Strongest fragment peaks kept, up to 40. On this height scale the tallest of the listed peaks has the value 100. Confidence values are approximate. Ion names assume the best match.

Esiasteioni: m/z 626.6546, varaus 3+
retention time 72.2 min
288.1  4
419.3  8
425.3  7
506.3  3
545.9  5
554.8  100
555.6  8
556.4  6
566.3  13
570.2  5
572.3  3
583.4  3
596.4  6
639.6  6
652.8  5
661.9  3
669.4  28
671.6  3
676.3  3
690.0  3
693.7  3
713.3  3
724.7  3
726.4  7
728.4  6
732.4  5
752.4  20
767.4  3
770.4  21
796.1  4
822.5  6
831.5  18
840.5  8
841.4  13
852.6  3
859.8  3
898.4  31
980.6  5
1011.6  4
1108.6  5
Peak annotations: y(3) +MLR (419.3), y(4) +F (566.3), y(5) +C[Carbamidomethyl] (726.4), y(6) +D (841.4), y(7) +G (898.4), y(8) +L (1011.6), y(8)++ (506.3), y(9) +P (1108.6), y(9)++ (554.8), y(11)++ +LT (661.9), y(14)++ +EEV (840.5), b(6) (669.4), b(7) +T (770.4), b(9) +PL (980.6), b(14)++ (796.1), b(15)++ +L (852.6), y(14)-H2O++ (831.5), b(7)-H2O (752.4), b(8)-H2O++ (425.3)
Proposed peptides:
  VVEEVLTPLGDC[Carbamidomethyl]FMLR (confident)
Chemical formula: C83H136N20O25S2
Calculated monoisotopic mass: 1876.9427 Da
Bonds covered: 12 of 15
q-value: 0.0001
Neutral mass: 1876.942 Da
Order taken from the database: E3-V5

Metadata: The study covers Mus musculus and Rattus norvegicus. Digestion of the proteins employed trypsin. The experiment used CID for fragmentation. Fragment m/z values are accurate only to about 0.5.